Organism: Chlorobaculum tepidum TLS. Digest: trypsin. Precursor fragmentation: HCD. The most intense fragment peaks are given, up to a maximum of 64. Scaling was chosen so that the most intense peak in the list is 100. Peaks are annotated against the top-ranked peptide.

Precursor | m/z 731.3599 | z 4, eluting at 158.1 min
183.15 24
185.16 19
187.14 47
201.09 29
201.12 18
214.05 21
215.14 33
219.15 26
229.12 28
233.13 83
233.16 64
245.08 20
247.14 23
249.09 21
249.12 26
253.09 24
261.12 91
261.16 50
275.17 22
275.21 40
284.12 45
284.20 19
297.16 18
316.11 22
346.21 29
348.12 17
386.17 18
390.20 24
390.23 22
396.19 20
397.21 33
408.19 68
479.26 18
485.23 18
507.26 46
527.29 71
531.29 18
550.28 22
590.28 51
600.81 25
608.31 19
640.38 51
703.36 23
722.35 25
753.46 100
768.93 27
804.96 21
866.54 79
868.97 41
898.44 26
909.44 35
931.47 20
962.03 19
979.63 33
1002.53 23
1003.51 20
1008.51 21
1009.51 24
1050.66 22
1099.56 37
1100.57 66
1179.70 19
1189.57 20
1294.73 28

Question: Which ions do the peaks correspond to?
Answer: 753.46 y6 | 261.12 b2 | 233.13 a2 | 866.54 y7 | 527.29 y4 | 408.19 b3 | 640.38 y5 | 507.26 b4 | 868.97 y15^2+ | 275.21 y2 | 979.63 y8 | 201.09 internal EA | 1294.73 y11 | 229.12 internal LD | 768.93 y13^2+ | 219.15 internal FV-CO | 722.35 b6 | 253.09 internal HD | 247.14 internal FV | 1050.66 y9 | 390.23 y3 | 316.11 internal DEA | 249.09 internal TM[Oxidation] | 245.08 internal DE | 608.31 b5 | 479.26 a4 | 201.12 internal VT | 348.12 internal M[Oxidation]EA

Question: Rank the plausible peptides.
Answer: PYFVTNSETM[Oxidation]EAELDEALILIHDKK
Reliability: 90%

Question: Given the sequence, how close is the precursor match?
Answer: The theoretical value, m/z 731.3665, yields a relative error of -9.0 ppm.

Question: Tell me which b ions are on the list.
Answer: b2, b3, b4, b5 and b6.

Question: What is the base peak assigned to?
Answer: m/z 753.46 is due to y6, that is, the last 6 residues (LIHDKK), charge 1+.

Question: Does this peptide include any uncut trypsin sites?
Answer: 1, namely after K24.